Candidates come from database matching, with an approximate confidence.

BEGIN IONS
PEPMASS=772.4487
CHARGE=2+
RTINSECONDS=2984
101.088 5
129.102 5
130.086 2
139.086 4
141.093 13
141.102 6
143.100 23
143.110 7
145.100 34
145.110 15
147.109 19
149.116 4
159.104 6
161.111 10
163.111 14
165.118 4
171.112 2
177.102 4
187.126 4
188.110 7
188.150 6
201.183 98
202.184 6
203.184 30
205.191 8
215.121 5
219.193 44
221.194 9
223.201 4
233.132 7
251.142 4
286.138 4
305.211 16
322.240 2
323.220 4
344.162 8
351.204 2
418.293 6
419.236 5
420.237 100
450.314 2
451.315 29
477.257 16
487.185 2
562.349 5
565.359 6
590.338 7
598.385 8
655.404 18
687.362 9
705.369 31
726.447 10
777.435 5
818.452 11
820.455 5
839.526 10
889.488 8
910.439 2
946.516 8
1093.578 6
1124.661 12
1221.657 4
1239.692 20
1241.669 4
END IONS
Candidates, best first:
1. [iTRAQ8plex]-DGIDLAGFK[iTRAQ8plex]: firm
Modifications: an iTRAQ 8-plex tag on the N-terminus and an iTRAQ 8-plex tag on K9; Chemical formula: C56[13C]14H114N16[15N]2O20; Calculated monoisotopic mass: 1542.8867 Da; Error: -2.5 ppm; Matched intensity: 39%; Bonds covered: 8 of 8; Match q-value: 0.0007; Source protein: Collagen alpha-1(XIV) chain (COL14A1, Q05707); Position in protein: 1223-1231; Species: Homo sapiens; Precursor neutral mass: 1542.883 Da; Order taken from the database: none
Annotated peaks:
420.24 b1
705.37 b4
451.32 y1
655.40 y3
477.26 b2
305.21 intact tag
1124.66 y8
818.45 b5
839.53 y5
726.45 y4
687.36 b4-H2O
598.39 y2
946.52 b7
889.49 b6
590.34 b3
1093.58 b8
562.35 a3
286.14 int GID

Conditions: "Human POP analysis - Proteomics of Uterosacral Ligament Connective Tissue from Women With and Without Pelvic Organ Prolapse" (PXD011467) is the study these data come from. Sample origin: Homo sapiens. Sample conditions: material: uterosacral ligament connective tissue. Digested with trypsin. The data come from Q Exactive.